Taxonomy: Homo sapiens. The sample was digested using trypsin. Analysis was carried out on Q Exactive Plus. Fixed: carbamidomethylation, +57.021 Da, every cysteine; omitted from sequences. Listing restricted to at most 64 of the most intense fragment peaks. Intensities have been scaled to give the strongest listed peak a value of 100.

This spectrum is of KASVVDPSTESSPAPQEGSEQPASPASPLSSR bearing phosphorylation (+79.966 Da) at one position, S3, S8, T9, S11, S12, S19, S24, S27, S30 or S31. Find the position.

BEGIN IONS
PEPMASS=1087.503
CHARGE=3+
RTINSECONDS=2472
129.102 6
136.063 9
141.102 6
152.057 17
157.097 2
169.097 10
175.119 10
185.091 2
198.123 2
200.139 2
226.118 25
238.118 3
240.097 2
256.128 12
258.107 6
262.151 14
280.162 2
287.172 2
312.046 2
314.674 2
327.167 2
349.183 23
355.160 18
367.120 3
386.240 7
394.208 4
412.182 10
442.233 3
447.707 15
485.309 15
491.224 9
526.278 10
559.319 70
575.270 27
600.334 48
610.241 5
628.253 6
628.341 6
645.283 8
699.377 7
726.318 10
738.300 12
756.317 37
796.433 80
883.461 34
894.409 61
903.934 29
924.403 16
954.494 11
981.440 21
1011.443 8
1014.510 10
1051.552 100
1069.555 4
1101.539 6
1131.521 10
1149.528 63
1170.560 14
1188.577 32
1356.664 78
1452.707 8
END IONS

KASVVDPSTESSPAPQEGSEQPASPAS(+79.97)PLSSR, with S27 as the site. y8++ at 447.707, y6+ at 726.318 and y8+ at 894.409 will fit S27 but will not fit S24. The ion evidence from y5++ at 280.162, y3+ at 349.183 and y5+ at 559.319 matches a modified S27 and not a modification on S30. Agreement with y2+ at 262.151, y3+ at 349.183 and y5+ at 559.319 is found for S27 but not for S31.

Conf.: almost certain, 99%
Interpreted peaks: 141.102 -> int PA-CO, 157.097 -> int PS-CO, 169.097 -> int PA, 175.119 -> y1+, 185.091 -> int PS, 198.123 -> int PQ-CO, 200.139 -> b2+, 226.118 -> int PQ, 238.118 -> int SPA-H2O, 240.097 -> int QE-H2O, 256.128 -> int SPA, 258.107 -> int QE, 262.151 -> y2+, 280.162 -> y5++, 287.172 -> b3+, 314.674 -> y6-H3PO4++, 327.167 -> int ASPA, 349.183 -> y3+, 355.160 -> int PQE, 386.240 -> b4+, 394.208 -> int PAPQ, 412.182 -> int PQEG, 442.233 -> y9-H3PO4++, 447.707 -> y8++, 485.309 -> b5+, 491.224 -> y9++, 526.278 -> y11-H3PO4++, 559.319 -> y5+, 575.270 -> y11++, 600.334 -> b6+, 628.253 -> int PQEGSE, 628.341 -> y6-H3PO4+, 699.377 -> y7-H3PO4+, 726.318 -> y6+, 796.433 -> y8-H3PO4+, 883.461 -> y9-H3PO4+, 894.409 -> y8+, 903.934 -> y18-H3PO4++, 954.494 -> y10-H3PO4+, 981.440 -> y9+, 1014.510 -> b10+, 1051.552 -> y11-H3PO4+, 1101.539 -> b11+, 1131.521 -> y11-H2O+, 1149.528 -> y11+, 1170.560 -> b12-H2O+, 1188.577 -> b12+, 1356.664 -> b14+, 1452.707 -> y15-H3PO4+